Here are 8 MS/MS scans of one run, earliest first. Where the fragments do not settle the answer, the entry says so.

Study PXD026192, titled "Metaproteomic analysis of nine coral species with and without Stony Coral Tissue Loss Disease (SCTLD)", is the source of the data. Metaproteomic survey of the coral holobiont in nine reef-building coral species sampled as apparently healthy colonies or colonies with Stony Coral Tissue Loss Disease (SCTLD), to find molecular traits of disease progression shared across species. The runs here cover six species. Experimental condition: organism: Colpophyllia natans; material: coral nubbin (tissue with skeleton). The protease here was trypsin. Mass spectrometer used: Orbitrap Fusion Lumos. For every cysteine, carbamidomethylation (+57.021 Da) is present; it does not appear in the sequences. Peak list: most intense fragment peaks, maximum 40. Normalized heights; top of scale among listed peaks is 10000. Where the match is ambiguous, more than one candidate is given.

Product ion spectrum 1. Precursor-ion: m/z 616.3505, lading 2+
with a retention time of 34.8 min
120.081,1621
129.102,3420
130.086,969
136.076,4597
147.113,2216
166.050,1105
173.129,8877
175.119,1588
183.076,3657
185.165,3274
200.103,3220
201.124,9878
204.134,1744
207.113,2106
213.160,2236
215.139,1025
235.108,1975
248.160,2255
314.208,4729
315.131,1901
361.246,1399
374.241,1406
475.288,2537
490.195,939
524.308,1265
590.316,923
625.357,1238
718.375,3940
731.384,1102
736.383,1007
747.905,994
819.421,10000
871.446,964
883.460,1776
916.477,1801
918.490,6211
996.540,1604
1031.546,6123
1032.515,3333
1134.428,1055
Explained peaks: y1 = 147.113, y2 = 204.134, y4 = 374.241, y5 = 475.288, y6 = 590.316, y8 = 718.375, y9 = 819.421, y10 = 918.490, b2 = 201.124, b3 = 314.208, y1-H2O = 129.102, y1-NH3 = 130.086, a2 = 173.129, int. VI-CO = 185.165, int. VI = 213.160
Rank 1: TVIVTGAN[Deamidated]TGIGK (secure)

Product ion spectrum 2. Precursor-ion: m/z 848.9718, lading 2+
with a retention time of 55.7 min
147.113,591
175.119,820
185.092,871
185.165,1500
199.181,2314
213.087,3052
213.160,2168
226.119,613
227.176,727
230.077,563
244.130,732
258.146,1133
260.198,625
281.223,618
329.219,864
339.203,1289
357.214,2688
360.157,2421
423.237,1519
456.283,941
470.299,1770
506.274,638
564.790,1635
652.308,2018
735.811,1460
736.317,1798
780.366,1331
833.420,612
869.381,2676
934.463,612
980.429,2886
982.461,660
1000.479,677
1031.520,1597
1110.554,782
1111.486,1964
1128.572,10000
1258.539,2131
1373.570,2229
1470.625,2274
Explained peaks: no ion series assigned
Rank 1: no confident match

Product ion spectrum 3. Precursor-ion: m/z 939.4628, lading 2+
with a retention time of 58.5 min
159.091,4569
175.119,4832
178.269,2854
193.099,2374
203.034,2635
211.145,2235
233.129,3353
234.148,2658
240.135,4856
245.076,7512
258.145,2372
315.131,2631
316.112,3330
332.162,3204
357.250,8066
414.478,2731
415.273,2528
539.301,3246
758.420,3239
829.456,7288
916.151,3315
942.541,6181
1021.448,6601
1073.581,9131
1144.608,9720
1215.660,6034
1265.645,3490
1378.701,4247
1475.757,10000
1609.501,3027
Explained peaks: no ion series assigned
Rank 1: not identified

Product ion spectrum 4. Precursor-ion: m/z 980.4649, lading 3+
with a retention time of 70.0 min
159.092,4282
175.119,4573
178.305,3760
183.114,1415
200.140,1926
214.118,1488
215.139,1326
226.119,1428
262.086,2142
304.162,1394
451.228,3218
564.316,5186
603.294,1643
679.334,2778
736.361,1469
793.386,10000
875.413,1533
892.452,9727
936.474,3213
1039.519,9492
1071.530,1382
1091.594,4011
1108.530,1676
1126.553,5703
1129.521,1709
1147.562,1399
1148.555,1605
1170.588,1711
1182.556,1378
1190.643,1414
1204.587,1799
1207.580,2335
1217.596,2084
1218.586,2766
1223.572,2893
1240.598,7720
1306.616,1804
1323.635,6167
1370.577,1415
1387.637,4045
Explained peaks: no ion series assigned
Rank 1: none found

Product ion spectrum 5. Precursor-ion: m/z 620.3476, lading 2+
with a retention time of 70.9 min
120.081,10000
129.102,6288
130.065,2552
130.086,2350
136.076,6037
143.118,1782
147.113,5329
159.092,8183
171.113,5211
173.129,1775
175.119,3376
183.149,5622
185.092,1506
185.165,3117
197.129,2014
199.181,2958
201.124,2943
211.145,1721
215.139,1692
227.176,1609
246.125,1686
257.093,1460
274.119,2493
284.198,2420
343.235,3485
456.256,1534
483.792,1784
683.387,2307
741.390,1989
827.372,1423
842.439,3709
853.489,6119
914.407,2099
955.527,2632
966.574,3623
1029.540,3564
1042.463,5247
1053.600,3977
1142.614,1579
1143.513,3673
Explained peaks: y1 = 147.113, y3 = 343.235, y9 = 1029.540, y10 = 1142.614, b2 = 211.145, y1-H2O = 129.102, y1-NH3 = 130.086, a2 = 183.149, immonium F = 120.081
Rank 1: PLGFTFSFPVK (favoured)

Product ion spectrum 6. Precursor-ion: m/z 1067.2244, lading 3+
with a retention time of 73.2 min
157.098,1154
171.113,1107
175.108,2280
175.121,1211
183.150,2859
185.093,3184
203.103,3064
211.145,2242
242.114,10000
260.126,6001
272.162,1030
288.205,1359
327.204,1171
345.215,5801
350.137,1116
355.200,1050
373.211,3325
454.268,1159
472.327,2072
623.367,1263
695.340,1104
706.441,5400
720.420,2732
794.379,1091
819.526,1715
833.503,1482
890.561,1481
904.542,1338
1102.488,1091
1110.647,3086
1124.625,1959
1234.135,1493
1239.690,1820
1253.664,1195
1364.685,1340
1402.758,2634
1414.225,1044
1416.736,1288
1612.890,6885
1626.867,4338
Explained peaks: no ion series assigned
Rank 1: no peptide assigned

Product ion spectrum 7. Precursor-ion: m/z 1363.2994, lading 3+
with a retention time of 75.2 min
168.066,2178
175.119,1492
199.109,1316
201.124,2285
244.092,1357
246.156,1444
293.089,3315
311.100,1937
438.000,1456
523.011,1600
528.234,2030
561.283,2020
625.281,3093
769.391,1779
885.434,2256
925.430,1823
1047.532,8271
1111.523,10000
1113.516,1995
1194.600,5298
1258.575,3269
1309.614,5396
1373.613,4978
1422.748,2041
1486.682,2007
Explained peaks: y1 = 175.119, y2 = 246.156, y5 = 625.281, y7 = 885.434, y9 = 1111.523, y10 = 1258.575, y11 = 1373.613, y12 = 1486.682, b2 = 201.124, y5-CH4SO = 561.283, y9-CH4SO = 1047.532, y10-CH4SO = 1194.600, int. PT = 199.109, int. NE = 244.092
Rank 1: SLGQNPTEAELQNMINEVDADGNGTIDFPEFLTM[Oxidation]MAR selected as M+3 (uncertain); SLGQNPTEAELQNMINEVDADGNGTIDFPEFLTMM[Oxidation]AR selected as M+3 (outside chance); SLGQNPTEAELQNMINEVDADGN[Deamidated]GTIDFPEFLTM[Oxidation]MAR selected as M+2 (outside chance)

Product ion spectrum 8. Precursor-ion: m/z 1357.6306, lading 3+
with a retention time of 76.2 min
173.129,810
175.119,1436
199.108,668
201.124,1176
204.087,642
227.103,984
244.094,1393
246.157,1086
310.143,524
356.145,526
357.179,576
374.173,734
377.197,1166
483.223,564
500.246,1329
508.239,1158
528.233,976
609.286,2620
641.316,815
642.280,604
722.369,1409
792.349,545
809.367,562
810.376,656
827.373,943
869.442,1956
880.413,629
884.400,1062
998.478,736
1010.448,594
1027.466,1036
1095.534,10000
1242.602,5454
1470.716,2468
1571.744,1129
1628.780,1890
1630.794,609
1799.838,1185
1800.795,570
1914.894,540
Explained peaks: y1 = 175.119, y2 = 246.157, y3 = 377.197, y4 = 508.239, y5 = 609.286, y6 = 722.369, y7 = 869.442, y8 = 998.478, y9 = 1095.534, y10 = 1242.602, y12 = 1470.716, y13 = 1571.744, y14 = 1628.780, y16 = 1799.838, y17 = 1914.894, b2 = 201.124, b5 = 500.246, b10 = 1027.466, b5-NH3 = 483.223, b9-H2O = 880.413, b10-NH3 = 1010.448, a2 = 173.129, int. PT = 199.108, int. PE = 227.103, int. QD = 244.094, int. LQD = 357.179, int. FPE = 374.173, int. PTEAE = 528.233, int. PTEAEL = 641.316
Rank 1: SLGQNPTEAELQDMINEVDADGNGTIDFPEFLTMMAR selected as M+1 (uncertain); SLGQNPTEAELQNMINEVDADGNGTIDFPEFLTMMAR selected as M+2 (outside chance); SLGQNPTEAELQNMIN[Deamidated]EVDADGNGTIDFPEFLTMMAR selected as M+1 (outside chance); SLGQNPTEAELQN[Deamidated]MINEVDADGNGTIDFPEFLTMMAR selected as M+1 (outside chance)